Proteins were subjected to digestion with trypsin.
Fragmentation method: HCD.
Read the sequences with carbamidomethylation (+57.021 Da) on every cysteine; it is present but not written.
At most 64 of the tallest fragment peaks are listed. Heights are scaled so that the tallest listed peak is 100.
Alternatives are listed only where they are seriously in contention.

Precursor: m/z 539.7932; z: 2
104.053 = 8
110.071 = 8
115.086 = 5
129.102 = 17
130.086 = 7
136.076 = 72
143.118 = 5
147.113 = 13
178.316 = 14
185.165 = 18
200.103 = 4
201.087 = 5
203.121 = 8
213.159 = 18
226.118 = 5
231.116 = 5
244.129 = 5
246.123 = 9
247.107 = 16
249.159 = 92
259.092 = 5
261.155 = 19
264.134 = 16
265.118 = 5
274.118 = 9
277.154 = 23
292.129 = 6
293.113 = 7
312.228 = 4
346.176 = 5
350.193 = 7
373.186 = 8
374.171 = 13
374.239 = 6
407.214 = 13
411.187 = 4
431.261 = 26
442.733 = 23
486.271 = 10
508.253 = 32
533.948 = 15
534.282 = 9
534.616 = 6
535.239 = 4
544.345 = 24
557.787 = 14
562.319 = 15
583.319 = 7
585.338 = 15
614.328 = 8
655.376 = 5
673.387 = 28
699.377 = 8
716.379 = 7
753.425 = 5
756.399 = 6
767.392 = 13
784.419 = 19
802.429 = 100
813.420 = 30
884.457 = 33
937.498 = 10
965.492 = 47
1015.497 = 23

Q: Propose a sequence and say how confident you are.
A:
* LYEELGLNK: confident

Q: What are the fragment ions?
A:
m/z 147.113: y1
m/z 261.155: y2
m/z 374.239: y3
m/z 431.261: y4
m/z 544.345: y5
m/z 673.387: y6
m/z 802.429: y7
m/z 965.492: y8
m/z 277.154: b2
m/z 535.239: b4
m/z 129.102: y1-H2O
m/z 130.086: y1-NH3
m/z 244.129: y2-NH3
m/z 655.376: y6-H2O
m/z 784.419: y7-H2O
m/z 249.159: a2
m/z 259.092: EE internal
m/z 265.118: YE-CO internal
m/z 293.113: YE internal
m/z 136.076: imm. Y
Likely also present: QYVLVMAGGHGSLGTK, 3+, precursor 539.95. Ions: b2 292.129, y6 562.319, y7 699.377, y8 756.399, y9 813.420, y10 884.457, y11 1015.497